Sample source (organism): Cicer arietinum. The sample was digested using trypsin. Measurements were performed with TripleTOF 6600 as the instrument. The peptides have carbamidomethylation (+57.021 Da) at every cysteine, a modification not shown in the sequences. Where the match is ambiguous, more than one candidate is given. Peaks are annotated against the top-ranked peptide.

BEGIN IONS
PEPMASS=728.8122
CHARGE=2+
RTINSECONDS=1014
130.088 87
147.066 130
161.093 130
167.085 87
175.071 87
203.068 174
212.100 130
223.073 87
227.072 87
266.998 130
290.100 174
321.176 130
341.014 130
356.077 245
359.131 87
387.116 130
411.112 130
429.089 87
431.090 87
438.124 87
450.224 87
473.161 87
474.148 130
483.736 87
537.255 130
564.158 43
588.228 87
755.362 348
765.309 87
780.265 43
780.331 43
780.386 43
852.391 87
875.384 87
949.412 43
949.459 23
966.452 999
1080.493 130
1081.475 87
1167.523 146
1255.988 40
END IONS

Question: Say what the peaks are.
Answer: 321.176 = y3 | 450.224 = y4 | 537.255 = y5 | 755.362 = y7 | 966.452 = y9 | 483.736 = y9^2 | 1080.493 = y10 | 1167.523 = y11 | 203.068 = b2 | 290.100 = b3 | 588.228 = b6 | 130.088 = y1-NH3 | 852.391 = y8-NH3 | 949.412 = y9-NH3 | 473.161 = b5-H2O | 474.148 = b5-NH3 | 175.071 = a2

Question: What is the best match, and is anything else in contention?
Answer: SDSSNPNFASESSK, confident